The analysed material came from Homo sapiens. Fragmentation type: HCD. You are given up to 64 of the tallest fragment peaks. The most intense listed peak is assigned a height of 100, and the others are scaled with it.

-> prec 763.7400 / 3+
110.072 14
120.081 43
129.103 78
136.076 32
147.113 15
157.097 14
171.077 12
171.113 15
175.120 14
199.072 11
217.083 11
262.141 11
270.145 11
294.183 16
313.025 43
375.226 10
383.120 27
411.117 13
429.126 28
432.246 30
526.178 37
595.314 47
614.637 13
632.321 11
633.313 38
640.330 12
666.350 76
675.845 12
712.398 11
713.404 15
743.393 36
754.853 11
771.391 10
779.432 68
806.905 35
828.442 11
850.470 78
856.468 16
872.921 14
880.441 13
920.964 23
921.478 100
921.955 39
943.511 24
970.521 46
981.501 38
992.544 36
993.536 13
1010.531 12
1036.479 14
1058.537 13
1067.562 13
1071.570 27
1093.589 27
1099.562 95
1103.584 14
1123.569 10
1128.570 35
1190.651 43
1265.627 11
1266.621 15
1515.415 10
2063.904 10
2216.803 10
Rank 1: LNVM(+15.99)RIINEPTAAAIAYGLDK
How sure: 0.90
Calculated mass: 2288.2199 Da | Precursor error: -9.5 ppm | Backbone bonds with an ion: 11 of 20 | Protein's organism: Homo sapiens
Assigned peaks: 147.113 (y1+ +K), 262.141 (y2+ +D), 375.226 (y3+ +L), 432.246 (y4+ +G), 595.314 (y5+ +Y), 666.350 (y6+ +A), 779.432 (y7+ +I), 850.470 (y8+ +A), 992.544 (y10+ +AA), 1093.589 (y11+ +T), 1190.651 (y12+ +P), 129.103 (y1-H2O+), 270.145 (internal PTA), 136.076 (imm Y)